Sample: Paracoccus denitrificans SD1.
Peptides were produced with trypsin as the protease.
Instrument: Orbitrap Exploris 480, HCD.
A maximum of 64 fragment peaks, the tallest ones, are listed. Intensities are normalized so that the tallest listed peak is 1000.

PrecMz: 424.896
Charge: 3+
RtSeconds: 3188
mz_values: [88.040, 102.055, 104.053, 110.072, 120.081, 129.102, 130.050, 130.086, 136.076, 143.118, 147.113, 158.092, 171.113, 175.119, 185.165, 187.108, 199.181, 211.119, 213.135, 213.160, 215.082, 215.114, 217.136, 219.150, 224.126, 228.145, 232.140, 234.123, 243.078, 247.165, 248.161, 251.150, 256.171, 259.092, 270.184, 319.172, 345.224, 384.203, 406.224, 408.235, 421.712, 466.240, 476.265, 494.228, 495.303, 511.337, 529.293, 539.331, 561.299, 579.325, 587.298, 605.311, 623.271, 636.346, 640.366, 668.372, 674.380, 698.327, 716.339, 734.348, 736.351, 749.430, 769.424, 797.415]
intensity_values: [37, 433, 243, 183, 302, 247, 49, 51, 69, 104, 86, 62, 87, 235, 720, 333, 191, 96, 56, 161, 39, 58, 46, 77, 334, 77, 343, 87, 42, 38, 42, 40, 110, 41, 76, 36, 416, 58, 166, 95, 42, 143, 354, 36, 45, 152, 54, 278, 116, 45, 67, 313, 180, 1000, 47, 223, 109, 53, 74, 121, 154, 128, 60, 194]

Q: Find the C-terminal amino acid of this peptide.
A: R = arginine.

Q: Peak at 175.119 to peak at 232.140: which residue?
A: Taking the difference yields 57.021, in agreement with glycine (G), residue mass 57.021.

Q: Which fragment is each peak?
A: 102.055 is Imm-E, 104.053 is Imm-M, 158.092 is y1-17, 175.119 is y1, 211.119 is b2-17, 215.114 is y2-17, 228.145 is b2, 232.140 is y2, 345.224 is y3, 408.235 is b4-18, 476.265 is y4, 511.337 is a5, 539.331 is b5, 587.298 is y5-18, 605.311 is y5, 668.372 is b6, 716.339 is y6-18, 734.348 is y6, 769.424 is a7, 797.415 is b7

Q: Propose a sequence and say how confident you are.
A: ARPTLEEMLGR, 0.99
Further peaks fit a co-eluting peptide: VIGLFSGR, charge 2, m/z 424.75; its peaks: 213.160 is b2, 319.172 is y3, 466.240 is y4, 579.325 is y5, 636.346 is y6, 749.430 is y7